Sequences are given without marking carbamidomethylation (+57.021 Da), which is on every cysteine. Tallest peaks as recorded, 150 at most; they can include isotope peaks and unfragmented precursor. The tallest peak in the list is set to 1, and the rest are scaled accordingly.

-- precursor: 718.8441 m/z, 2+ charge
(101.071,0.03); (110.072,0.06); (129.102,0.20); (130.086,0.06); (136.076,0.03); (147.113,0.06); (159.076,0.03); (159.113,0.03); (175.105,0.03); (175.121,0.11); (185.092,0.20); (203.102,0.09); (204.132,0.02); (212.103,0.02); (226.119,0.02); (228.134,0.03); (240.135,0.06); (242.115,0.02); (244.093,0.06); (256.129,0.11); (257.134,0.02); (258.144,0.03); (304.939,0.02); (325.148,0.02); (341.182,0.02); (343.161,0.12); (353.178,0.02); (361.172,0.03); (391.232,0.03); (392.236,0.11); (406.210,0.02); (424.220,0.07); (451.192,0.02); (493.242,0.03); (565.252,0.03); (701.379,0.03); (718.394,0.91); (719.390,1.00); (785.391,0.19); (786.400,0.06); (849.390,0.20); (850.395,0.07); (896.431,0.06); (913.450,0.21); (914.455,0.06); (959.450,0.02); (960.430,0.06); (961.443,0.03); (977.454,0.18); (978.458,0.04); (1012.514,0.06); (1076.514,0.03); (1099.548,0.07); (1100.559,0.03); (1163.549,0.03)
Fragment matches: 913.450 y8-CH4SO, 849.390 y7, 185.092 b2-H2O, 785.391 y7-CH4SO, 977.454 y8, 343.161 b4-H2O, 175.121 y1, 256.129 b3-H2O, 203.102 b2, 1099.548 y10-CH4SO, 850.395 y7+i, 914.455 y8-CH4SO+i, 960.430 y8-NH3, 786.400 y7-CH4SO+i, 1012.514 y9-CH4SO, 240.135 int. ASV-H2O, 978.458 y8+i, 258.144 int. ASV, 159.076 int. AS, 1076.514 y9, 1163.549 y10, 175.105 a2, 101.071 Imm-Q, 228.134 int. VQ, 361.172 b4, 1100.559 y10-CH4SO+i, 257.134 b3-H2O+i, 451.192 y3, 959.450 y8-H2O
Candidate sequences: {"TTASVQGNLNM[Oxidation]ER": "99%"}
Modified residues: oxidation on M11
Elemental formula: C56H97N19O23S
Precursor error: +0.8 ppm
Explained intensity: 43%
Cleavages seen: 7 of 12
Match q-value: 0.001
Order taken from the database: G7-N10, M11-E12

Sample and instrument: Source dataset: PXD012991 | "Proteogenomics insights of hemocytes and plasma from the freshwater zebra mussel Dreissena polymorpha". Source organism: Dreissena polymorpha. The protease here was trypsin. Instrument: Q Exactive.